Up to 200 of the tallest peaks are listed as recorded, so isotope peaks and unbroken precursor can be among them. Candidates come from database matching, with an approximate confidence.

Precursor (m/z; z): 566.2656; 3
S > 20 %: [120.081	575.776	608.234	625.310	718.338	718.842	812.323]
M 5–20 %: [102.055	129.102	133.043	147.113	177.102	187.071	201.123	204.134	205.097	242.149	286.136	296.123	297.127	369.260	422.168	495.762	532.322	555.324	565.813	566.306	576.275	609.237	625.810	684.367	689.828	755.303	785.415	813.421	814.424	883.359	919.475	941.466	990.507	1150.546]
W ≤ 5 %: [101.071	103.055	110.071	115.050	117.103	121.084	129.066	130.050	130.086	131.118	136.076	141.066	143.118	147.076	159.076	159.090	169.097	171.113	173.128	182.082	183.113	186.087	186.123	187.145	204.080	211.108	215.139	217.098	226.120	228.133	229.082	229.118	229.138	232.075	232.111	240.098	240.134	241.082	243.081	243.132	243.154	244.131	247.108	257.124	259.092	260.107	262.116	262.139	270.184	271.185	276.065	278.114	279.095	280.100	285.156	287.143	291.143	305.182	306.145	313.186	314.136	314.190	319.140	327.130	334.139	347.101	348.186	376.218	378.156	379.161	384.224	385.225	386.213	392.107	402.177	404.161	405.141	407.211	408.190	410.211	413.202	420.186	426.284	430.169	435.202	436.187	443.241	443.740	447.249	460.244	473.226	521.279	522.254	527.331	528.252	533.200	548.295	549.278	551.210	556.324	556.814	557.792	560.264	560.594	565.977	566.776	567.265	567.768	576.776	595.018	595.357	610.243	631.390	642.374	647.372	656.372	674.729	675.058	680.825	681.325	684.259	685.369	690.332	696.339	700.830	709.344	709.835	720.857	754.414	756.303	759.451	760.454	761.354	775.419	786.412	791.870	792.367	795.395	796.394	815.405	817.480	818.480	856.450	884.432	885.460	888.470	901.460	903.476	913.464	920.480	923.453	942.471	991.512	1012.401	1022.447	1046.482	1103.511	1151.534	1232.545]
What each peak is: 147.113 [y1 +K], 204.134 [y2 +G], 305.182 [y3 +T], 376.218 [y4 +A], 532.322 [y5 +R], 631.390 [y6 +V], 759.451 [y7 +Q], 919.475 [y8 +C[Carbamidomethyl]], 460.244 [y8(2+)], 990.507 [y9 +A], 495.762 [y9(2+)], 1150.546 [y10 +C[Carbamidomethyl]], 575.776 [y10(2+)], 625.310 [y11(2+) +V], 689.828 [y12(2+) +E], 718.338 [y13(2+) +G], 791.870 [y14(2+) +F], 528.252 [y14(3+)], 115.050 [b2 +GG], 262.116 [b3 +F], 319.140 [b4 +G], 129.102 [y1-H2O], 130.086 [y1-NH3], 186.123 [y2-H2O], 901.460 [y8-H2O], 680.825 [y12-H2O(2+)], 709.344 [y13-H2O(2+)], 709.835 [y13-NH3(2+)], 430.169 [b5-H2O], 291.143 [a4], 560.264 [p-H2O(3+)], 141.066 [int(TG-H2O)], 159.076 [int(TG)], 177.102 [int(GF-CO)], 187.071 [int(GE)], 201.123 [int(EV-CO)], 204.080 [int(C[Carbamidomethyl]A-CO)], 205.097 [int(GF)], 211.108 [int(EV-H2O)], 228.133 [int(QV)], 229.118 [int(EV)], 232.075 [int(C[Carbamidomethyl]A)], 232.111 [int(VC[Carbamidomethyl]-CO)], 260.107 [int(VC[Carbamidomethyl])], 334.139 [int(FGE)], 386.213 [int(RATG)], 392.107 [int(C[Carbamidomethyl]AC[Carbamidomethyl])], 101.071 [Imm-Q], 102.055 [Imm-E], 120.081 [Imm-F], 133.043 [Imm-C(cam)], 121.084 [Imm-F 13C], 560.594 [p-H2O(3+) 13C], 576.275 [y10(2+) 13C], 576.776 [y10(2+) 13C2], 625.810 [y11(2+) 13C], 681.325 [y12-H2O(2+) 13C], 690.332 [y12(2+) 13C], 718.842 [y13(2+) 13C], 760.454 [y7 13C], 792.367 [y14(2+) 13C], 920.480 [y8 13C], 991.512 [y9 13C]
Proposed sequence: GGFGEVC[Carbamidomethyl]AC[Carbamidomethyl]QVRATGK
How sure: high
Modified residues: carbamidomethylation on C7 and carbamidomethylation on C9
Elemental formula: C69H113N23O23S2
Monoisotopic mass: 1695.7821 Da
Mass error: -4.2 ppm
Matched intensity: 52%
Bond coverage: 14 of 15
Precursor neutral mass: 1695.775 Da
Residues the ladder does not order: none

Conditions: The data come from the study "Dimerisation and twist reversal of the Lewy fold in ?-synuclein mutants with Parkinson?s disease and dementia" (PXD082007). The specimen is from Homo sapiens. Sarkosyl-insoluble pellets dissolved in hexafluoroisopropanol, dried, reduced/alkylated in urea, digested with Lys-C then trypsin, desalted on C18/Poros R3 stage tips; label-free LC-MS/MS on Q Exactive Plus Orbitrap. Sample details: material: brain; extract: sarkosyl-insoluble fraction; method: label-free LC-MS/MS, Q Exactive Plus. Enzyme used for proteolysis: trypsin. Fragmentation by HCD.